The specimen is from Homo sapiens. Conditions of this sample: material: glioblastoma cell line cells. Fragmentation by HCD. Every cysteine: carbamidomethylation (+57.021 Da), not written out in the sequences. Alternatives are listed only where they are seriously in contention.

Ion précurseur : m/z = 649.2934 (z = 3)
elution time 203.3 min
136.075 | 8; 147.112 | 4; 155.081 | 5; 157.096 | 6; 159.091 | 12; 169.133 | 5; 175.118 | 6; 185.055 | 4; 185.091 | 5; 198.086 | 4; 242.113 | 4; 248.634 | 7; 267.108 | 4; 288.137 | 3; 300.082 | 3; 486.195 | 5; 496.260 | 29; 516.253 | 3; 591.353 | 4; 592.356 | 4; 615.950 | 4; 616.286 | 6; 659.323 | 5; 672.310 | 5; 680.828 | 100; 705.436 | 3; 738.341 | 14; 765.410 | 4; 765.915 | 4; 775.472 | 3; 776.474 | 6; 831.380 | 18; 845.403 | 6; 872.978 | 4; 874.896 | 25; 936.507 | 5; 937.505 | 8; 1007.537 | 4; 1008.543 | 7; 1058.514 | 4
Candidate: [+43.0058]-GPSWDPFRDWYPHSR
Confidence: 99%
Modifications: carbamylation on the N-terminus
Formula: C90H116N26O24
Monoisotopic mass: 1944.8656 Da
Mass error: -3.7 ppm
Explained intensity: 75%
Cleavages seen: 9 of 14
Protein's organism: Homo sapiens
Order not shown by the fragments: P6-D9, P12-S14
Assignments:
  680.83 y10++
  496.26 y4+
  874.90 y13++
  831.38 y12++
  738.34 y11++
  159.09 W immonium
  136.08 Y immonium
  248.63 y4++
  157.10 int PS-CO
  616.29 y14+++ 13C
  175.12 y1+
  845.40 y6+
  185.09 int PS
  659.32 y5+
  672.31 y10-NH3++
  486.20 int PSWD
  198.09 b2+
  615.95 y14+++
  267.11 b3-H2O+
  516.25 int DPFR